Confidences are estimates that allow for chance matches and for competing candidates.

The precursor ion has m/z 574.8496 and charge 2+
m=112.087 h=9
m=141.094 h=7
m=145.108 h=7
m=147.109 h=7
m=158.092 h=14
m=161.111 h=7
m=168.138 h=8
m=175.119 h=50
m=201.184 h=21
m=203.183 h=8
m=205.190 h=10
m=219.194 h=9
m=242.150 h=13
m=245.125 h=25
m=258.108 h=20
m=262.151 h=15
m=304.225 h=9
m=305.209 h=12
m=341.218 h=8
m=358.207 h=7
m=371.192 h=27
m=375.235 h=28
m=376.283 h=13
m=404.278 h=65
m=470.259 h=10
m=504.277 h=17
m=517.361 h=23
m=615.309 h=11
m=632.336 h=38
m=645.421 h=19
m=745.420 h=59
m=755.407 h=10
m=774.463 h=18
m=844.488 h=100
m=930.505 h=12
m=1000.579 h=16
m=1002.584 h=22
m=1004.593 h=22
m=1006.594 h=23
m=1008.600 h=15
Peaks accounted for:
112.09 Imm-R-NH3
158.09 y1-NH3
175.12 y1
242.15 IQ internal
245.13 y2-NH3
258.11 QE internal
262.15 y2
358.21 y3-NH3
371.19 IQE internal
375.24 y3
376.28 a1
404.28 b1
504.28 y4
517.36 b2
615.31 y5-NH3
632.34 y5
645.42 b3
745.42 y6
774.46 b4
Plausible peptides:
1. [iTRAQ8plex]-VIQEISR, 0.99
Modifications: an iTRAQ 8-plex tag on the N-terminus; Chemical formula: C43[13C]7H89N14[15N]O15; Theoretical neutral mass: 1147.6868 Da; Error: -1.9 ppm; Bond coverage: 6 of 6; Protein: Transketolase (PTTT1_LOCUS46362, A0A8J9SVE5); Taxon: Phaeodactylum tricornutum; Precursor neutral mass: 1147.685 Da

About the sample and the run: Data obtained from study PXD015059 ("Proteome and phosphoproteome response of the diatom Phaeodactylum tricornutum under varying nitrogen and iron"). Material from Phaeodactylum tricornutum was analysed. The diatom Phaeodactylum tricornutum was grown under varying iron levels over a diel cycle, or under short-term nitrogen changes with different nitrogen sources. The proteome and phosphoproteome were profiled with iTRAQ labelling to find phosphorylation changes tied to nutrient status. Sample details: material: cells. The digestion used trypsin. The experiment used LTQ Orbitrap Velos as its mass spectrometer.